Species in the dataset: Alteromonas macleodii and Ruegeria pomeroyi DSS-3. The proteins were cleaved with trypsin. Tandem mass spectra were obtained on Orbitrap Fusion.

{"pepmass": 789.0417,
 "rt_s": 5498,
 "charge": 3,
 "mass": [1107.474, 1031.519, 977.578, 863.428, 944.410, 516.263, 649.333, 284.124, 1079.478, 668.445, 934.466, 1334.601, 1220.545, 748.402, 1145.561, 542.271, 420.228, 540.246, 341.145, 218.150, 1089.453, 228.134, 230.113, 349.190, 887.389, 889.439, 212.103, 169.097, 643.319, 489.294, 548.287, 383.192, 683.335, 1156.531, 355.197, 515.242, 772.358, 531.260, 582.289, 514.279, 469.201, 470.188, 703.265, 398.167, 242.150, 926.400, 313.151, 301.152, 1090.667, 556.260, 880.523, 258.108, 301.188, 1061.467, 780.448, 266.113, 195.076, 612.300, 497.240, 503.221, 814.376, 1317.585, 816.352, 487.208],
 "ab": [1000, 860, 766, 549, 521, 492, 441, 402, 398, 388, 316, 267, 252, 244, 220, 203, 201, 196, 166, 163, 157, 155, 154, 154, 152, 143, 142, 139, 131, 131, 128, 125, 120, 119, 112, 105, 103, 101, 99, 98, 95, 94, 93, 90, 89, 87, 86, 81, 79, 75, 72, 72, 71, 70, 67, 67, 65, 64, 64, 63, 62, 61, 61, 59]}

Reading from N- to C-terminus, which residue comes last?
That is lysine (K).

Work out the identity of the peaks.
218.150 y2, 349.190 y3, 420.228 y4, 548.287 y5, 649.333 y6, 748.402 y7, 863.428 y8, 934.466 y9, 1031.519 y10, 516.263 y10^2, 1145.561 y11, 242.150 b3, 542.271 b5, 643.319 b6, 772.358 b7, 887.389 b8, 944.410 b9, 1107.474 b10, 1334.601 b12, 531.260 y5-17, 926.400 b9-18, 1089.453 b10-18, 1317.585 b12-17, 514.279 a5, 1079.478 a10, 169.097 internal-PA, 212.103 internal-NP, 228.134 internal-IN, 284.124 internal-PAD, 301.152 internal-TQA, 383.192 internal-PADV, 398.167 internal-NPAD, 612.300 internal-PADVTQ

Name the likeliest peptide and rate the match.
#1 GAIYHTEDGYINPADVTQAMAK - 99%
Probably mixed in: QTGAELPPDPILVAR, 2+, precursor 788.94. Ions: 230.113 b2, 668.445 y6, 880.523 y8, 977.578 y9, 1090.667 y10